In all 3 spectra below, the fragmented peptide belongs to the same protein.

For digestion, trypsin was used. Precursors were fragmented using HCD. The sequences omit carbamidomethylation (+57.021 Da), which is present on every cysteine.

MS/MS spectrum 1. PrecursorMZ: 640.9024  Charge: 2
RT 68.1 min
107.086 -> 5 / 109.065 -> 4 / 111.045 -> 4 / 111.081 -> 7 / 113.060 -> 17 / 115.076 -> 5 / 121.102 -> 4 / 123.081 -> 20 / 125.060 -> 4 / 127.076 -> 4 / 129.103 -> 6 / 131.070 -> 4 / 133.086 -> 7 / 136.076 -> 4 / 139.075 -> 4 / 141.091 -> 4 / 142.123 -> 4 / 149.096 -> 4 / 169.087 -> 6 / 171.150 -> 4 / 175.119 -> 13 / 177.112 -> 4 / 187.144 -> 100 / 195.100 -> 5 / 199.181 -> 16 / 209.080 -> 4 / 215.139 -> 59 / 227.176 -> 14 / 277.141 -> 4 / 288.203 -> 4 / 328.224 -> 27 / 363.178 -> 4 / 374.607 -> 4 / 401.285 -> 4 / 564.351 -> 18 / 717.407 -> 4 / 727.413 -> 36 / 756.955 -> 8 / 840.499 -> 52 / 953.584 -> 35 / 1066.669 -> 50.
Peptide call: TILLLYYLLR
Estimated probability: 99%
Lower-ranked matches: n/a
Matched peaks: Y immonium at 136.08, y1 at 175.12, a2 at 187.14, int(IL-CO) at 199.18, b2 at 215.14, int(IL) at 227.18, y2 at 288.20, b3 at 328.22, y3 at 401.29, y4 at 564.35, y5 at 727.41, y6 at 840.50, y7 at 953.58, y8 at 1066.67

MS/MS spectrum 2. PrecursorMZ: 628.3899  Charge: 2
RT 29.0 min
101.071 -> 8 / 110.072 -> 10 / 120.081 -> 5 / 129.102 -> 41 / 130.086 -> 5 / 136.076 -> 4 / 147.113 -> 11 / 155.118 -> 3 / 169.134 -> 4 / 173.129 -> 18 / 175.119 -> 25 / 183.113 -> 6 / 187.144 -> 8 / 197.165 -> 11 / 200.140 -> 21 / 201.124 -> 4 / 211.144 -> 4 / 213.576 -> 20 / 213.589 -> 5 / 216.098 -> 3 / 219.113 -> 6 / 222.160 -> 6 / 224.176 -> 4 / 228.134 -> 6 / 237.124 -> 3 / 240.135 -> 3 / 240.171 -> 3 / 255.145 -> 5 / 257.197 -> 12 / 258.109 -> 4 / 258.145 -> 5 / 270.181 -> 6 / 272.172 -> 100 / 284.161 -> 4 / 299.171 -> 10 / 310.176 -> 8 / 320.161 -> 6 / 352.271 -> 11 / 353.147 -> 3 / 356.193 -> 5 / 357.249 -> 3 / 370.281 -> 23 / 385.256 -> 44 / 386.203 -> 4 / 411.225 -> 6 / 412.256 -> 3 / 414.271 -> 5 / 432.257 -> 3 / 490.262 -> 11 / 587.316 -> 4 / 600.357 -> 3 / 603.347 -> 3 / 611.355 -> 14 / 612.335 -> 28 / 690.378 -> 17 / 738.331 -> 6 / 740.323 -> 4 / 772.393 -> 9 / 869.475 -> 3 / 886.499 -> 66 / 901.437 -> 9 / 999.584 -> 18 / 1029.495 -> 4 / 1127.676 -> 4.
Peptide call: KKLPVSLSQQK
Estimated probability: 99%
Lower-ranked matches: n/a
Matched peaks: Q immonium at 101.07, y1-H2O at 129.10, y1-NH3 at 130.09, y1 at 147.11, b2-NH3 at 240.17, b2 at 257.20, y2-NH3 at 258.15, int(PVS) at 284.16, b3-H2O at 352.27, b3 at 370.28, y3-NH3 at 386.20, y4 at 490.26, y5 at 603.35, int(PVSLSQ) at 612.34, y6 at 690.38, y8-NH3 at 869.48, y8 at 886.50, y9 at 999.58, y10 at 1127.68

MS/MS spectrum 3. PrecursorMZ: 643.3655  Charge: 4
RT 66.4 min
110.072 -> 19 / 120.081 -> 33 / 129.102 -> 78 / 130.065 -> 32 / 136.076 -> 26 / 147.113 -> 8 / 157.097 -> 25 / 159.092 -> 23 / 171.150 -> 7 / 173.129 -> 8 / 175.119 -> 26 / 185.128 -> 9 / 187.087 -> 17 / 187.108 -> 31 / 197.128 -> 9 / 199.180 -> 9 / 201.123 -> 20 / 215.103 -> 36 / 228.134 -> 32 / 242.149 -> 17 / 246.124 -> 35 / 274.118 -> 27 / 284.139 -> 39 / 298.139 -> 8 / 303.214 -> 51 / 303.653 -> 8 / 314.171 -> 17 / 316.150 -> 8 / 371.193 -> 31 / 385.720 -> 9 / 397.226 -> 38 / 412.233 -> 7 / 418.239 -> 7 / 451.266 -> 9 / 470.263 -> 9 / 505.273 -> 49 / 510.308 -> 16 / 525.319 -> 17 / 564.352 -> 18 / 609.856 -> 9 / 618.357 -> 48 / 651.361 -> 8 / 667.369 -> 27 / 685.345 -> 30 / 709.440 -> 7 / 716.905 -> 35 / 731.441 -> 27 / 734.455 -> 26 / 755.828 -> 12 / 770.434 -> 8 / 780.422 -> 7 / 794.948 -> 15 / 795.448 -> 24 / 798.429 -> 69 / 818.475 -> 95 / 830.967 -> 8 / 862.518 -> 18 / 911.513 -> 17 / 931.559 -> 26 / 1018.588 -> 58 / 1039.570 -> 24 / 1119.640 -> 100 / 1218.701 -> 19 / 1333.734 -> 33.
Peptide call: SWKPWLLAGVVDVTSLSLLSDRK
Estimated probability: 99%
Lower-ranked matches: n/a
Matched peaks: y1-H2O at 129.10, y1 at 147.11, int(GV) at 157.10, W immonium at 159.09, int(VT-CO) at 173.13, int(LA) at 185.13, int(VD-CO) at 187.11, int(VT) at 201.12, int(VD) at 215.10, int(AGV) at 228.13, int(LAG) at 242.15, a2 at 246.12, b2 at 274.12, int(PW) at 284.14, int(DVT-H2O) at 298.14, y2 at 303.21, int(VVD) at 314.17, int(DVT) at 316.15, int(GVVD) at 371.19, int(PWL) at 397.23, int(WKP) at 412.23, y3 at 418.24, y4 at 505.27, int(PWLL) at 510.31, int(KPWL) at 525.32, y11 2+ at 609.86, y5 at 618.36, y12 2+ at 667.37, b5 at 685.35, y13 2+ at 716.91, y6 at 731.44, a6 at 770.43, b6-H2O at 780.42, y15 2+ at 794.95, y15 2+ isotope at 795.45, b6 at 798.43, y7 at 818.48, b7 at 911.51, y8 at 931.56, y9 at 1018.59, b9 at 1039.57, y10 at 1119.64, y11 at 1218.70, y12 at 1333.73

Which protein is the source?
Peroxisomal membrane protein PEX16 (PEX16, Q9Y5Y5, Homo sapiens).

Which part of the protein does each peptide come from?
KKLPVSLSQQK (71-81), SWKPWLLAGVVDVTSLSLLSDRK (242-264), TILLLYYLLR (278-287).

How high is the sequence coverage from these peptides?
44 of its 336 residues (13%).